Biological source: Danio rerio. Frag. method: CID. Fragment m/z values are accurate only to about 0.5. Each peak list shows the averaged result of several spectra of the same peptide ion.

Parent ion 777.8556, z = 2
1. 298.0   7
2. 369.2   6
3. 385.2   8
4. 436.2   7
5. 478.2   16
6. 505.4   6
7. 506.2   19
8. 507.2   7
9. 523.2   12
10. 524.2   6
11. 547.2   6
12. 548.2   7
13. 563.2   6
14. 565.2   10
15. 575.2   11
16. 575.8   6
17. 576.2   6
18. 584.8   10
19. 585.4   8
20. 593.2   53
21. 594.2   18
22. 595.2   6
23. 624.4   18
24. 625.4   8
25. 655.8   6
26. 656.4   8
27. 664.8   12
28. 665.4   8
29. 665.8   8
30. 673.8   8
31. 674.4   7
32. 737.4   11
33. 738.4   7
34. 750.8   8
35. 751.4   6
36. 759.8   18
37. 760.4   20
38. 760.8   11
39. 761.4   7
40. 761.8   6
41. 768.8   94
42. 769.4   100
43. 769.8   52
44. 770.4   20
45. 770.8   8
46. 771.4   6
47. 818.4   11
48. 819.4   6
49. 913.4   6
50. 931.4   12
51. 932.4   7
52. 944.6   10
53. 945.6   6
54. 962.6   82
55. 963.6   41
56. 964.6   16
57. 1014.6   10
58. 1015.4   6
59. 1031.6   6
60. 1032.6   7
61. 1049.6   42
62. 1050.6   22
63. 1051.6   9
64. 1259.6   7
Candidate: Q(-17.03)PC(+57.02)HSPQLTSGTMK (99%)
Matched intensity: 56%
Backbone bonds with an ion: 7 of 13
From protein: Ependymin (epd, P17561)
Protein positions: 27-40
Organism: Danio rerio
Residues whose order the peaks leave open: Q1-P2, C3-H4, P6-Q7, G11-K14
Assigned peaks: [(436.2, "y4"), (523.2, "y5"), (624.4, "y6"), (737.4, "y7"), (962.6, "y9"), (1049.6, "y10"), (673.8, "y12 2+"), (506.2, "b4"), (593.2, "b5"), (818.4, "b7"), (931.4, "b8"), (505.4, "y5-H2O"), (944.6, "y9-H2O"), (1031.6, "y10-H2O"), (575.2, "b5-H2O"), (913.4, "b8-H2O"), (1014.6, "b9-H2O"), (1259.6, "b12-H2O"), (478.2, "a4"), (565.2, "a5"), (768.8, "parent-H2O 2+"), (507.2, "b4 13C"), (594.2, "b5 13C"), (625.4, "y6 13C"), (738.4, "y7 13C"), (819.4, "b7 13C"), (932.4, "b8 13C"), (963.6, "y9 13C"), (1050.6, "y10 13C")]